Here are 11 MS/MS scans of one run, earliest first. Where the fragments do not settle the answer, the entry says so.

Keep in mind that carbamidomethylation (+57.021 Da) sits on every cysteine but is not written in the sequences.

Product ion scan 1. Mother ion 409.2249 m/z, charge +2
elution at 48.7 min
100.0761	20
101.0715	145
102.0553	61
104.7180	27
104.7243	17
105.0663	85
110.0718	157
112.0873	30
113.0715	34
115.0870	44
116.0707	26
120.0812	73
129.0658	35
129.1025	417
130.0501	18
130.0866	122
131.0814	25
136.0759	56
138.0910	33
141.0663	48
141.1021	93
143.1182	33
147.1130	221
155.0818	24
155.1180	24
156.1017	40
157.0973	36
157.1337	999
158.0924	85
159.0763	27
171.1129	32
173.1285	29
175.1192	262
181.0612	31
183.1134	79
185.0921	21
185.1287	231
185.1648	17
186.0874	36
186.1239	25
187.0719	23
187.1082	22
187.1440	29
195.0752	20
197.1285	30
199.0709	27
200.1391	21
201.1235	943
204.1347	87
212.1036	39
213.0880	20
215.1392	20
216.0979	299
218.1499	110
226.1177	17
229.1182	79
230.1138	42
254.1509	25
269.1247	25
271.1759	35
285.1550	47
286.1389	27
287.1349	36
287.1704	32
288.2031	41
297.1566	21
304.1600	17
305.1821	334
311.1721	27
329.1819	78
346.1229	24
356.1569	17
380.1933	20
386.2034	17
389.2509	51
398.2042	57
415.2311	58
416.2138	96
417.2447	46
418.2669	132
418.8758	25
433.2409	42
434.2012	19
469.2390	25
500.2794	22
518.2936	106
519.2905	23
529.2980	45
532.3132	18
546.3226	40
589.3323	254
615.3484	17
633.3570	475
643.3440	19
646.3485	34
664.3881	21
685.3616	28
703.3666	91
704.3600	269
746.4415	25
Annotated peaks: 201.1235 = a2 | 129.1025 = y1-H2O | 305.1821 = y3 | 589.3323 = y6 | 147.1130 = y1 | 101.0715 = Q immonium | 130.0866 = y1-NH3 | 416.2138 = y4-NH3 | 204.1347 = y2 | 229.1182 = b2 | 329.1819 = int. VQT | 415.2311 = y4-H2O | 285.1550 = int. GVQ | 433.2409 = y4 | 287.1349 = int. QTG | 287.1704 = y3-H2O | 286.1389 = b3 | 311.1721 = int. VQT-H2O | 186.1239 = y2-H2O | 269.1247 = int. QTG-H2O | 187.1082 = y2-NH3 | 532.3132 = y5 | 386.2034 = int. GVQT
Rank 1: DLGVQTGK [95%]
Precursor mass error: +1.4 ppm
Intensity explained: 37%
Protein: Oligopeptide ABC transporter, oligopeptide-binding protein (L490_3203, A0ABR4RC59)
Likely also present: ALSQLSAK/2 at m/z 409.24, with 185.1287 = b2 | 218.1499 = y2 | 418.2669 = y4 | 546.3226 = y5 | 633.3570 = y6 | 746.4415 = y7

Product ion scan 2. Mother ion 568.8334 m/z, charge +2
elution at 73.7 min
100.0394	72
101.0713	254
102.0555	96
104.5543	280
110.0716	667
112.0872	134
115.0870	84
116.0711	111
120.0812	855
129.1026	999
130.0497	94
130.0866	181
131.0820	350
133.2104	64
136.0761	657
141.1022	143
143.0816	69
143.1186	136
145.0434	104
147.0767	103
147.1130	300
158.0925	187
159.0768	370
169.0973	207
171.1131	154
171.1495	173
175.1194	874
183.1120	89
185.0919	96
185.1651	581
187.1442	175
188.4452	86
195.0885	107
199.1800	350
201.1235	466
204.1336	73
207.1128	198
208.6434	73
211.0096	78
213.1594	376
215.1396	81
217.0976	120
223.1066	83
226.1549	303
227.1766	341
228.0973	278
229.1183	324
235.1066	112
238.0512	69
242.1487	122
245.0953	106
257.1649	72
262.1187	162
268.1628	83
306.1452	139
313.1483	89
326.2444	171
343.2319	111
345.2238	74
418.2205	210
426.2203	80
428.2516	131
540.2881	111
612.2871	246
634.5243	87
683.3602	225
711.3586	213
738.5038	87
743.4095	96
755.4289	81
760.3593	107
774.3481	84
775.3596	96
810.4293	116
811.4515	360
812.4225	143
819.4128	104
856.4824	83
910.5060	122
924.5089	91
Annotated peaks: -
Rank 1: no peptide assigned

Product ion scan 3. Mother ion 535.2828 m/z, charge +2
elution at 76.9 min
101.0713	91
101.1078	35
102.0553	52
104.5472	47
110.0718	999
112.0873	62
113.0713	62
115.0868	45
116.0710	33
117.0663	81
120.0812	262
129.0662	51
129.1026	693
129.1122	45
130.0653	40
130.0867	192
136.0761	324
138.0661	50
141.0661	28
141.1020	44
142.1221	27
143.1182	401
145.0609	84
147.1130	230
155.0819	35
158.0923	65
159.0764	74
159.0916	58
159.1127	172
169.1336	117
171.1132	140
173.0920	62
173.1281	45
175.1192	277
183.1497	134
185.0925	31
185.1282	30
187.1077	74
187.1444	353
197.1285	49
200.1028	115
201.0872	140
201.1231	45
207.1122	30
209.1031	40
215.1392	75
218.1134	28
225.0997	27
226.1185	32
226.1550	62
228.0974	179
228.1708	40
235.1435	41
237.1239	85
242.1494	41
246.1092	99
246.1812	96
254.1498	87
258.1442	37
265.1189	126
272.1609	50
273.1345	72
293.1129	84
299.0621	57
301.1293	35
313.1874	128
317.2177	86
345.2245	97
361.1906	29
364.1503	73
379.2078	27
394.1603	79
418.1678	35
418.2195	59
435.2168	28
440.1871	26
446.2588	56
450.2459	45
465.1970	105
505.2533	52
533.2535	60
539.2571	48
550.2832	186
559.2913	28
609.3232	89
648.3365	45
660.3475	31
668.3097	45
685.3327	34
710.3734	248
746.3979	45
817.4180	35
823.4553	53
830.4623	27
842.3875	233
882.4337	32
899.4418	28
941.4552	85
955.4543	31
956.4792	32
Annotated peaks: 136.0761 = Y immonium | 175.1192 = y1 | 120.0812 = F immonium | 842.3875 = y6 | 550.2832 = y4 | 941.4552 = y7 | 158.0923 = y1-NH3 | 112.0873 = R-NH3 immonium | 533.2535 = y4-NH3 | 102.0553 = E immonium | 129.1122 = R immonium | 228.1708 = b2 | 101.1078 = a1 | 435.2168 = y3-H2O
Rank 1: KVYEPMFR [55%]; alternatively other [45%]

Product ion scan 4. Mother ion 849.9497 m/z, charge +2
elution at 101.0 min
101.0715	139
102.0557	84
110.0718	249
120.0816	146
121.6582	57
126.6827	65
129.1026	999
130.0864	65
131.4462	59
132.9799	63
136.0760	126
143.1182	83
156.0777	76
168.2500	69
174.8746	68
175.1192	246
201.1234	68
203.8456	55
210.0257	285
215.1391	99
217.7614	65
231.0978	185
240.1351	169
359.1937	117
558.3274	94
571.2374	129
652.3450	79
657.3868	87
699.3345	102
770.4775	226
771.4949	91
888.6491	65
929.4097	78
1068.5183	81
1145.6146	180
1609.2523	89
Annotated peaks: -
Rank 1: no confident match

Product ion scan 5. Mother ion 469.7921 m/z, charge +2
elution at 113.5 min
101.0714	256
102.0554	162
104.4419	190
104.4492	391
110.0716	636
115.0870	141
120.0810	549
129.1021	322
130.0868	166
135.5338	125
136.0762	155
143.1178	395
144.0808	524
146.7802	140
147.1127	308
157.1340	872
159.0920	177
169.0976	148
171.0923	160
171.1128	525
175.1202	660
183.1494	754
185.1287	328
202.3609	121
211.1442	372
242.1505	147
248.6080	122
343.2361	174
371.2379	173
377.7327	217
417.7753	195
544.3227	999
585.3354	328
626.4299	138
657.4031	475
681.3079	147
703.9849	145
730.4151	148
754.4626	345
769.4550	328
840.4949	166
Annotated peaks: 544.3227 = y5 | 157.1340 = a2 | 175.1202 = y1 | 657.4031 = y6 | 754.4626 = y7 | 185.1287 = b2 | 101.0714 = Q immonium | 377.7327 = y7++
Rank 1: ALPLAQGIR [70%]; alternatively other [30%]

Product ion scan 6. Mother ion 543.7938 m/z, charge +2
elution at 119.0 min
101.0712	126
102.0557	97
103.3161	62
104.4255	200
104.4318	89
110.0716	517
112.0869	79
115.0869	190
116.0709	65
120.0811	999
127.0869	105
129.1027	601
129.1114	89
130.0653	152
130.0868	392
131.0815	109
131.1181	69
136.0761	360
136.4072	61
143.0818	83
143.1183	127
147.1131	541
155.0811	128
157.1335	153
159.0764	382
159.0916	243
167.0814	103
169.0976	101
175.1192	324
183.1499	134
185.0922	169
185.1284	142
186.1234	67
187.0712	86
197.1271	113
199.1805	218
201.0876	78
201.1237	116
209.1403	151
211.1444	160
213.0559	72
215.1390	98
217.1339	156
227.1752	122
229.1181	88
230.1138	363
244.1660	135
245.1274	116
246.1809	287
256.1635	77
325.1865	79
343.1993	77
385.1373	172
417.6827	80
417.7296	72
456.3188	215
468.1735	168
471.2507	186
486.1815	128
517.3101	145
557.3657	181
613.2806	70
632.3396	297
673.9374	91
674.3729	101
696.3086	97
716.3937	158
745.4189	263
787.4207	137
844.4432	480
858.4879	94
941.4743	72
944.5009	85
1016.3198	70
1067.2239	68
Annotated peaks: -
Rank 1: not identified

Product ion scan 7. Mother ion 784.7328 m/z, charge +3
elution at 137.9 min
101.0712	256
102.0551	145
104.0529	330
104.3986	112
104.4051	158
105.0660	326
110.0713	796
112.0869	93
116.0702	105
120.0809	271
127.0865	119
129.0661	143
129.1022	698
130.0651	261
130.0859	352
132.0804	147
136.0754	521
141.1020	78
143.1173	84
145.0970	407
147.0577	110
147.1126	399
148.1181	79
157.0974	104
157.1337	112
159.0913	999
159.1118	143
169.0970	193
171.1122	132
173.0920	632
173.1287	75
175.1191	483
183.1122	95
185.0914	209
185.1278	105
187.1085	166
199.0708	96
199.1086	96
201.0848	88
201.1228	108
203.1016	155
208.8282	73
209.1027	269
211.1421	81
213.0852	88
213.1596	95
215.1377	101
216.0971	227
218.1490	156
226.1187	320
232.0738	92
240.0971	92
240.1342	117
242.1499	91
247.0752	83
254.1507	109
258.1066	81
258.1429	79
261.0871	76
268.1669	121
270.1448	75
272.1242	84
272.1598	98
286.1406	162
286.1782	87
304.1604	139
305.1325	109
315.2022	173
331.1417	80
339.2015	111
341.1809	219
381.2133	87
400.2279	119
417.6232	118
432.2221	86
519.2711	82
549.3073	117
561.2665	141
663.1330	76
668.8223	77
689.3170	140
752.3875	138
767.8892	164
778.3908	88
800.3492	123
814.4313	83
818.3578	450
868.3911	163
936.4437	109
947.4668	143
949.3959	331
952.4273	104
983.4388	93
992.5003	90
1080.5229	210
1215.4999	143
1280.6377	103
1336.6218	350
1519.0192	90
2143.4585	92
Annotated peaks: -
Rank 1: no reliable match

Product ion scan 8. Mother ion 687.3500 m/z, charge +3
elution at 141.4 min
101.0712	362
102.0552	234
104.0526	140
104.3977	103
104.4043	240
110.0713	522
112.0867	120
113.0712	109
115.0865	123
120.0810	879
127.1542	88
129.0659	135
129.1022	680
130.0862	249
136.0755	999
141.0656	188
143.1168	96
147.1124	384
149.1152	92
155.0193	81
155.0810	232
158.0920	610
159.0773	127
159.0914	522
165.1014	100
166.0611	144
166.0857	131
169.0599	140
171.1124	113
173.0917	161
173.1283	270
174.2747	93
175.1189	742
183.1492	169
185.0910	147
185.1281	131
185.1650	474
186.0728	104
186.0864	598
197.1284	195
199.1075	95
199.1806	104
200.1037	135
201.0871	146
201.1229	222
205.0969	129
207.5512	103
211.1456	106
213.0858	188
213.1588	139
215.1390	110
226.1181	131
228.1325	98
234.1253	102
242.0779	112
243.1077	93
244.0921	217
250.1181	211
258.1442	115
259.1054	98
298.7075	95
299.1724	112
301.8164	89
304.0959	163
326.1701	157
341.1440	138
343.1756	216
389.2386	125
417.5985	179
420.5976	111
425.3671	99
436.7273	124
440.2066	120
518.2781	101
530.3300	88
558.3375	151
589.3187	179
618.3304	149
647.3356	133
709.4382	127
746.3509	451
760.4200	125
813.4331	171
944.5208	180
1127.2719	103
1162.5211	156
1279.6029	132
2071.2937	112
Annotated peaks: -
Rank 1: no confident match

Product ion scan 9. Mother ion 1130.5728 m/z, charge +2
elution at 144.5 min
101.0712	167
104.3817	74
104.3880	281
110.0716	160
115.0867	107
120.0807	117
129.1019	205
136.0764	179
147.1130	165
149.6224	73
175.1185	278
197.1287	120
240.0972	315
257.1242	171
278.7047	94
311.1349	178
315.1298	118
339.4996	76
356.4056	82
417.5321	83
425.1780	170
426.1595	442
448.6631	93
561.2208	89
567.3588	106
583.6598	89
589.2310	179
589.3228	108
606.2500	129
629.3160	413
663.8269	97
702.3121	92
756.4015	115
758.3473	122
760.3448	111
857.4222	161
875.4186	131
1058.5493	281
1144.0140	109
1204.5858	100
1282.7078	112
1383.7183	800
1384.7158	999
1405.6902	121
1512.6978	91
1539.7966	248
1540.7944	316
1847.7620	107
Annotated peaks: -
Rank 1: unknown
Some peaks fit a peptide that may have been co-isolated: QQADYIGVPVEGPFKPGHYR/2 at m/z 1129.57, with 175.1185 = y1 | 257.1242 = b2 | 606.2500 = b5 | 629.3160 = y5 | 1058.5493 = y9 | 1383.7183 = y12 | 1539.7966 = y14

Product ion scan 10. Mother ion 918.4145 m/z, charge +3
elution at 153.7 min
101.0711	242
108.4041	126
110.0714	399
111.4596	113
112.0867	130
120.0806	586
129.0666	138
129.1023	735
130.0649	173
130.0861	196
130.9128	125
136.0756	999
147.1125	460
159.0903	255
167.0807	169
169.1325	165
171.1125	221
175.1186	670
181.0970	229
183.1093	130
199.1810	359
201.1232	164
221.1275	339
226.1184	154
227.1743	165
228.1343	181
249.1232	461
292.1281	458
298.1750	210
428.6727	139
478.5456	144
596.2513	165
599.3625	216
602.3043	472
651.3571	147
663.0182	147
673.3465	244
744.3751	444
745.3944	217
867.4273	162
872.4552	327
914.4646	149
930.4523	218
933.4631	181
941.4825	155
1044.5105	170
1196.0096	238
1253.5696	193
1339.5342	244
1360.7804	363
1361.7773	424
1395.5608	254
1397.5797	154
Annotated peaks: -
Rank 1: unidentified

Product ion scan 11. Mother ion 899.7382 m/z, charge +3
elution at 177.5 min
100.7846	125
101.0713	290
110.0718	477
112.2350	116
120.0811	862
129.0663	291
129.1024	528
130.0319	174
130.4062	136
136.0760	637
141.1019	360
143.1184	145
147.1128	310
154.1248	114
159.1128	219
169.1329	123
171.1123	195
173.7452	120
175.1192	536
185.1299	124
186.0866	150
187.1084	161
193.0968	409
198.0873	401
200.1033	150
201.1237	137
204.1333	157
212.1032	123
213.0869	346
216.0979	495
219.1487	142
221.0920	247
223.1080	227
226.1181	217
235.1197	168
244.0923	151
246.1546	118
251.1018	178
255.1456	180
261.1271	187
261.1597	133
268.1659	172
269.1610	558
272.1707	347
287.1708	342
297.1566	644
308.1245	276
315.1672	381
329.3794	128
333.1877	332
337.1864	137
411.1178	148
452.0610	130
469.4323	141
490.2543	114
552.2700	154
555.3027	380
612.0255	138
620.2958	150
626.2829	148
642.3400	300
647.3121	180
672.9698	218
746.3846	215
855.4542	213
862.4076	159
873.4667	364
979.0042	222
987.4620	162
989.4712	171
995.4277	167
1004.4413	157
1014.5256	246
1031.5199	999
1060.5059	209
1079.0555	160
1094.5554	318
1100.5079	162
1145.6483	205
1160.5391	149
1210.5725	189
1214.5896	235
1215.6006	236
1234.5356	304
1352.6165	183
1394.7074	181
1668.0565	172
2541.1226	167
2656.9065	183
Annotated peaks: -
Rank 1: unknown

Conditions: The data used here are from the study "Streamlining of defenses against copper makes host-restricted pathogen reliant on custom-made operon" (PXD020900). Sample source (organism): Bordetella bronchiseptica. Sample details: material: cells; medium: Stainer-Scholte medium. Peptides were generated by digestion with trypsin. Instrument: Q Exactive.